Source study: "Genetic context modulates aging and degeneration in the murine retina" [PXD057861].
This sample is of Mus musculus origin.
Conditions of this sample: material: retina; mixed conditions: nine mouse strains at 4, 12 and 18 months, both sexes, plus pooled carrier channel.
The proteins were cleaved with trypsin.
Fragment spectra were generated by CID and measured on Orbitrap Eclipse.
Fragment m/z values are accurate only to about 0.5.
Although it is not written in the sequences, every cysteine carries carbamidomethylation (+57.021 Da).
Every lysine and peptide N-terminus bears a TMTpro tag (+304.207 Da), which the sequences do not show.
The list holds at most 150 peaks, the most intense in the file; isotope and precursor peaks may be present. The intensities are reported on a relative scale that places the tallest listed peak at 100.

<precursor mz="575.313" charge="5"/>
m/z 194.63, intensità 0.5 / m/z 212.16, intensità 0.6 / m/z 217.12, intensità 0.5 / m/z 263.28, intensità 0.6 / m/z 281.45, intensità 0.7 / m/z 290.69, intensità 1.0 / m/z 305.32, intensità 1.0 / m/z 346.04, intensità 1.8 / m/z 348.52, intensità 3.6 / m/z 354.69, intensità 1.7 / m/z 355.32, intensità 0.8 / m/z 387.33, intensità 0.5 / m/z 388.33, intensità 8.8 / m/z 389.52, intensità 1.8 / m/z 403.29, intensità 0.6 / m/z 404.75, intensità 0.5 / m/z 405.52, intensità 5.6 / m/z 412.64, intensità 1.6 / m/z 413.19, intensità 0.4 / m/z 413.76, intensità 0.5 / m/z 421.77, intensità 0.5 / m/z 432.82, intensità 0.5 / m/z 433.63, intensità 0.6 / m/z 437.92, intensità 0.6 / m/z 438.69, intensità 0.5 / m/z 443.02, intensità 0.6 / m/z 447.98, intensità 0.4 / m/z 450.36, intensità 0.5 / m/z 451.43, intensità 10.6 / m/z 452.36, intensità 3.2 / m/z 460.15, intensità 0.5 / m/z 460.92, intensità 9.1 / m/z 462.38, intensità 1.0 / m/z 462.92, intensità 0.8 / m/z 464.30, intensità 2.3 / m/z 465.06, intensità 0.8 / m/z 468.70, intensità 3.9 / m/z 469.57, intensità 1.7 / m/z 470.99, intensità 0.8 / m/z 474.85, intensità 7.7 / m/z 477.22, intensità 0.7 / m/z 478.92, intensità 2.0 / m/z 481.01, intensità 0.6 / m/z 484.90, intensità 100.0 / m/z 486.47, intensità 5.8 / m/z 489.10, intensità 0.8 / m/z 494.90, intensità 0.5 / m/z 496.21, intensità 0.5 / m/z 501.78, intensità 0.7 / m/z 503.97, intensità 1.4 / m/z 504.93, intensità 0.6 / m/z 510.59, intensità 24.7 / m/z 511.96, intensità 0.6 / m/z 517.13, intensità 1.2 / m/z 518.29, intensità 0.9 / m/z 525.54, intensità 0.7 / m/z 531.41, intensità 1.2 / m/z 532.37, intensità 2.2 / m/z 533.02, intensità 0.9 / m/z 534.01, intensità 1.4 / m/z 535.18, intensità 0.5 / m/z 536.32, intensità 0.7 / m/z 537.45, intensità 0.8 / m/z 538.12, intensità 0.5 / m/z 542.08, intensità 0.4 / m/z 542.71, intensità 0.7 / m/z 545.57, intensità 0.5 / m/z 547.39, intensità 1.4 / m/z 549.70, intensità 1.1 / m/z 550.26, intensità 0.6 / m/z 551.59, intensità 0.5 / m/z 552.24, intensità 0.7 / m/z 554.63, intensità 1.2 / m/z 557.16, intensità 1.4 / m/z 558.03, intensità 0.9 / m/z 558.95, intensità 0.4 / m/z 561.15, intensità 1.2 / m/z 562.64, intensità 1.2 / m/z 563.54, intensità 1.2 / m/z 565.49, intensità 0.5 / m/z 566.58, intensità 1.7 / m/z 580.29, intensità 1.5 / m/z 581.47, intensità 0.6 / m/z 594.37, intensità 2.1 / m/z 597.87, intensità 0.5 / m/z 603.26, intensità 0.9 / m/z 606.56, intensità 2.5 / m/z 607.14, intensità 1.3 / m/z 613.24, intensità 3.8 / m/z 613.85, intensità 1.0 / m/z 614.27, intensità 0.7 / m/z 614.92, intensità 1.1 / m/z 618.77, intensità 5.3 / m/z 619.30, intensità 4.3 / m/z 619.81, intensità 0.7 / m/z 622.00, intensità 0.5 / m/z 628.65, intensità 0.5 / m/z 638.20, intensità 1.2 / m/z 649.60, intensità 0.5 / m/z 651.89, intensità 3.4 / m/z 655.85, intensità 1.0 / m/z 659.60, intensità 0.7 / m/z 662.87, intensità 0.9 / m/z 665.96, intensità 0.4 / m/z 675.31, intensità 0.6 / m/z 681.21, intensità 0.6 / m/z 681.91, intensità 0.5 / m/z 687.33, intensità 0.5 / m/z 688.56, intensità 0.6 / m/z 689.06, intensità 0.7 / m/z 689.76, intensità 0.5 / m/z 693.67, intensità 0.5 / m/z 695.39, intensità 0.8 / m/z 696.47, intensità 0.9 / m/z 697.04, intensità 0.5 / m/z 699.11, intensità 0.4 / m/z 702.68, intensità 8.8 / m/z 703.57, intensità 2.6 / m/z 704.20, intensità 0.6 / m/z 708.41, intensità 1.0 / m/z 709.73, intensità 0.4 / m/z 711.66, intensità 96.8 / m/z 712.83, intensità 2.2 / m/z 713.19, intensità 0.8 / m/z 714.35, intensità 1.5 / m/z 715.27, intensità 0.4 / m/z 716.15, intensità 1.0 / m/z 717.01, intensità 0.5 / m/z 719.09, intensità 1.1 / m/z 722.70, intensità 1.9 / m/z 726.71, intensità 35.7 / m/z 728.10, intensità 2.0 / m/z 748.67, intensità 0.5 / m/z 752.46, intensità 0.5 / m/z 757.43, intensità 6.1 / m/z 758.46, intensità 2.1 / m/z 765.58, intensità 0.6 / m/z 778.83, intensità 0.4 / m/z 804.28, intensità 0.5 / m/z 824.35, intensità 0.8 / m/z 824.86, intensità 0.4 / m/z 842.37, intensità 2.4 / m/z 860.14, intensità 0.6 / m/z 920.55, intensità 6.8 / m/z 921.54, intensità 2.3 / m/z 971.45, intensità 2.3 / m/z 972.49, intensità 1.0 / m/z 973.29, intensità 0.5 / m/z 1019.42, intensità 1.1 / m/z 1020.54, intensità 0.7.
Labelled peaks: 405.52 [y4^2], 451.43 [y1], 452.36 [y1 isotope], 460.92 [b5^2 or y5-18^2], 510.59 [b6^2], 594.37 [b3], 651.89 [y12^3], 702.68 [y10-18^2], 711.66 [y10^2], 726.71 [b7^2], 757.43 [b4], 758.46 [b4 isotope]
Proposed peptide: SSDYYVKPVASEETQEK - 99%
Matched intensity: 44%
Backbone bonds with an ion: 7 of 16
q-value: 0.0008
Species: Mus musculus
Measured neutral mass: 2871.529 Da
Specificity: one end was not made by the enzyme
Order not fixed by the main ion series: S1-D3, P8-E13, T14-E16